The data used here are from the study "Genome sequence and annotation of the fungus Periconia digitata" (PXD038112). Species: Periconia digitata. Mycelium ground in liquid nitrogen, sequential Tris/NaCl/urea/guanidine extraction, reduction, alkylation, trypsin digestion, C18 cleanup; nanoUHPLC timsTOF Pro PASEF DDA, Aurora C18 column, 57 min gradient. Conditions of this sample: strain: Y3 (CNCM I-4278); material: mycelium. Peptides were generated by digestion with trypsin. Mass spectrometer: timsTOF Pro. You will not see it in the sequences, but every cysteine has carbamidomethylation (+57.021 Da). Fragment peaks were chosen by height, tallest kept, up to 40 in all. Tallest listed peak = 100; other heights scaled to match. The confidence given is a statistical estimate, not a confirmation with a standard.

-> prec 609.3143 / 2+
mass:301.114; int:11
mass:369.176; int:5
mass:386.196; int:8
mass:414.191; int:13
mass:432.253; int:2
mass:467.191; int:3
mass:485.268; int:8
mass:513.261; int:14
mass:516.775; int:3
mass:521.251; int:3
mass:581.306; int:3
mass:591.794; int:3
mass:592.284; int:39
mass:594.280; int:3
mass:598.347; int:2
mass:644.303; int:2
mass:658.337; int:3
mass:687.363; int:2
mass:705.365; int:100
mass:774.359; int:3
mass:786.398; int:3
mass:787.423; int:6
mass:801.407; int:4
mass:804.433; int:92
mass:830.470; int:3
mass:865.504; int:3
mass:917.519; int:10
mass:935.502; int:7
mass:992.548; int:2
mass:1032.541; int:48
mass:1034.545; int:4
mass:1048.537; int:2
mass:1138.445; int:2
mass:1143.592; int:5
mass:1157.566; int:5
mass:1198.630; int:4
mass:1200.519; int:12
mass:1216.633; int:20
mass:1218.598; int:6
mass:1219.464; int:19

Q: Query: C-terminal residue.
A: R = arginine.

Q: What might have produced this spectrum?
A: GQDIVICLSGR - confident

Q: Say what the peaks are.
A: 705.37 y6, 804.43 y7, 1032.54 y9, 592.28 y5, 513.26 b5, 414.19 b4, 301.11 b3, 917.52 y8, 485.27 a5, 516.78 y9²⁺, 687.36 y6-H2O, 432.25 y4

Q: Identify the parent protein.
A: Tryptophan synthase (PDIGIT_LOCUS1452, A0A9W4U3N2), residues 687 to 697.

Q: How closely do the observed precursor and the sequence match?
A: The m/z should be 609.3190 in theory, so the error is -7.7 ppm.